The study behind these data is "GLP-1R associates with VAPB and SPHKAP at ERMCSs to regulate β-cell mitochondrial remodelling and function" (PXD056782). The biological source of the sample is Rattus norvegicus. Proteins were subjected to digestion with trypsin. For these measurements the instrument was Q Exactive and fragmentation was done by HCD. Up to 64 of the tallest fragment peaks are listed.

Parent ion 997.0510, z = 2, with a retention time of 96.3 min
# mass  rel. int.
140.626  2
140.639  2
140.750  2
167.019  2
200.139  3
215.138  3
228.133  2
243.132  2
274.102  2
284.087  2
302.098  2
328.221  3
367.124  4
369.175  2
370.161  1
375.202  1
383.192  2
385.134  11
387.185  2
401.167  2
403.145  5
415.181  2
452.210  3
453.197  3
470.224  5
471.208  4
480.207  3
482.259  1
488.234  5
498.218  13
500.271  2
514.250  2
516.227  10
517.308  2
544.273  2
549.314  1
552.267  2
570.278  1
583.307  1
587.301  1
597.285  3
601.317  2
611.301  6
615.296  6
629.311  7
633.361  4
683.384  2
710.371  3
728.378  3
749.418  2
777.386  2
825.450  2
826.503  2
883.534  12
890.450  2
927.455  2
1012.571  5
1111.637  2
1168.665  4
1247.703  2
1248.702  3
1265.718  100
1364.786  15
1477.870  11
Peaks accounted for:
y12+: 1265.718
y13+: 1364.786
b5-H2O+: 498.218
y8+: 883.534
y14+: 1477.870
b4-H2O+: 385.134
b5+: 516.227
b6+: 629.311
b6-H2O+: 611.301
y9+: 1012.571
a5+: 488.234
b4+: 403.145
y12++: 633.361
y11+: 1168.665
internal TI: 215.138
b7-H2O+: 710.371
y12-NH3+: 1248.702
b7+: 728.378
internal TII: 328.221
b3+: 302.098
internal GDTI: 387.185
a6+: 601.317
y7+: 826.503
y4+: 517.308
a3+: 274.102
y10+: 1111.637
b3-H2O+: 284.087
internal PGVE: 383.192
y12-H2O+: 1247.703
Hits:
1. EGDTIIVPGVEGPIVTQIR - confident, 99%
Modifications: none; Monoisotopic mass: 1992.0892 Da; Measured neutral mass: 1992.087 Da; Stretches of unproven order: E1-D3, P13-V15, T16-R19